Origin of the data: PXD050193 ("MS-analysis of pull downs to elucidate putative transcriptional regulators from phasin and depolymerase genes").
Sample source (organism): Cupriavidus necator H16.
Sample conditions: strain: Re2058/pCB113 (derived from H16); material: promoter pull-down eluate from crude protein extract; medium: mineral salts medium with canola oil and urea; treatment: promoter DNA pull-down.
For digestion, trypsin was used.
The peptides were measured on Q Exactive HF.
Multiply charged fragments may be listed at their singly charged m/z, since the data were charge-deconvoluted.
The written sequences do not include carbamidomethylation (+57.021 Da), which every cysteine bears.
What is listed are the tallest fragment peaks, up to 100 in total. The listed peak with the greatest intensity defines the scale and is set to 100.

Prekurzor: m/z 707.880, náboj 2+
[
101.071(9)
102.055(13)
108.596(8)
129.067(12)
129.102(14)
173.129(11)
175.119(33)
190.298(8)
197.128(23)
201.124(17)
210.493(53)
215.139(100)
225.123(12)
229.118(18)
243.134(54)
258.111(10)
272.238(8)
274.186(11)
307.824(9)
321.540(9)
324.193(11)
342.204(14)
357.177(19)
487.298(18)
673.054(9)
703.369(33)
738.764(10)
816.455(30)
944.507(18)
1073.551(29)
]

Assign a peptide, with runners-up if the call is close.
- EIVEQLTDNVVR (very strong, 99%)

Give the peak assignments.
y1: 175.12
y2: 274.19
y4: 487.30
y6: 703.37
y7: 816.46
y8: 944.51
y9: 1073.55
b2: 243.13
b3: 342.20
b2-18: 225.12
b3-18: 324.19
a1: 102.06
a2: 215.14
int. VE-28: 201.12
int. VE: 229.12
int. VEQ: 357.18
imm. Q: 101.07

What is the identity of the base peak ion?
m/z 215.139 is due to a2, that is, the first 2 residues (EI), charge 1+, minus CO.

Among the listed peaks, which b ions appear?
b2 and b3.